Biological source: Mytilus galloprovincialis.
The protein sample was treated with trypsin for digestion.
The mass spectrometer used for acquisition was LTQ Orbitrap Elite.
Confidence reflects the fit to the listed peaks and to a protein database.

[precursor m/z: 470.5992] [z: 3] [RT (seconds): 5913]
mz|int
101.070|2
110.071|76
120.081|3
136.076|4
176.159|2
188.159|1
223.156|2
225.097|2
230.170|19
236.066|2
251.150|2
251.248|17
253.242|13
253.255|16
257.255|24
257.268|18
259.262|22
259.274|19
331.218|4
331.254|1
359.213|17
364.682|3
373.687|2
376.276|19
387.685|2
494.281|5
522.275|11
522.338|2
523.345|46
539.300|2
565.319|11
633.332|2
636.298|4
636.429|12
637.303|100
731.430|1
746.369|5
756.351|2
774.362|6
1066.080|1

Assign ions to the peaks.
m/z 376.28: y1 +K(+229.16)
m/z 523.35: y2 +F
m/z 636.43: y3 +L
m/z 359.21: b1 +(+229.16)-E
m/z 522.28: b2 +Y
m/z 637.30: b3 +D
m/z 774.36: b4 +H
m/z 387.69: b4^2
m/z 756.35: b4-H2O
m/z 331.22: a1
m/z 494.28: a2
m/z 746.37: a4
m/z 223.16: internal HL-CO
m/z 251.15: internal HL
m/z 110.07: immonium H
m/z 120.08: immonium F
m/z 136.08: immonium Y
m/z 230.17: tag ion

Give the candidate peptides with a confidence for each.
  (+229.16)-EYDHLFK(+229.16), probability 99%